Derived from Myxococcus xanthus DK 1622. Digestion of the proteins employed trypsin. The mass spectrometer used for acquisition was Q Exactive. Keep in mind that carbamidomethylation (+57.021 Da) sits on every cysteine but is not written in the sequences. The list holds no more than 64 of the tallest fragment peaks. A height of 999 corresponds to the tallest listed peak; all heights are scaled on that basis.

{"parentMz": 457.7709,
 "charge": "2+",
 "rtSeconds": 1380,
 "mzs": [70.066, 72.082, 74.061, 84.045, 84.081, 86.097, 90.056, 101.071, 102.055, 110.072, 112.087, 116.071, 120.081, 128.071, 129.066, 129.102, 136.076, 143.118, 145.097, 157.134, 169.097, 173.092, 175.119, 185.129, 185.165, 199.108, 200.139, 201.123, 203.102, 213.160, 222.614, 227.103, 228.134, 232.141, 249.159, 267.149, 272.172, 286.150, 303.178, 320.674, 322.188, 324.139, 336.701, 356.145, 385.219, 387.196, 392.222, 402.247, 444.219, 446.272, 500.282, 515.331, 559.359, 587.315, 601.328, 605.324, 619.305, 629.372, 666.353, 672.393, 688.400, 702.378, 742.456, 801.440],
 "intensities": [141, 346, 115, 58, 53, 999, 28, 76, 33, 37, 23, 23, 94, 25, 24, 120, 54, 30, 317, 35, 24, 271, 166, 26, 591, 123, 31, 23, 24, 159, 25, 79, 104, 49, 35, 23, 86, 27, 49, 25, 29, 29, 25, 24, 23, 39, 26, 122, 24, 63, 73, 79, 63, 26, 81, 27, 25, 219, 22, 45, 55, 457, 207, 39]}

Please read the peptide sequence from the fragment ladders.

A precursor at m/z 457.7709 with charge 2+ means a neutral mass of 913.527 Da.

y ladder from the C-terminus, baseline water + proton = 19.018:
y1 175.119: +156.101 = R
y2 303.178: +128.059 = Q
y3 402.247: +99.069 = V
y4 515.331: +113.084 = L/I
y5 629.372: +114.041 = N
y6 742.456: +113.084 = L/I
From: last y ion; to: whole peptide (MH+); difference: 172.08 = a gap that could be A + T

Putting the steps together: [172.08 Da]LNLVQR. This is not a full sequence. Any L could be I.

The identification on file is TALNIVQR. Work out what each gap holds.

172.08 = TA (calculated 172.085)
The whole peptide comes to 913.535 Da, against 913.527 measured.

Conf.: 90%
Assigned peaks:
  86.097 imm(L/I)
  185.165 int. IV-CO
  72.082 imm(V)
  145.097 a(2)
  173.092 b(2)
  629.372 y(5)
  742.456 y(6)
  175.119 y(1)
  213.160 int. IV
  402.247 y(3)
  74.061 a(1)
  228.134 int. LN
  515.331 y(4)
  101.071 imm(Q)
  84.045 imm(Q-NH3)
  303.178 y(2)
  157.134 int. AL-CO
  200.139 int. LN-CO
  286.150 y(2)-NH3
  185.129 int. AL
  112.087 imm(R-NH3)
  385.219 y(3)-NH3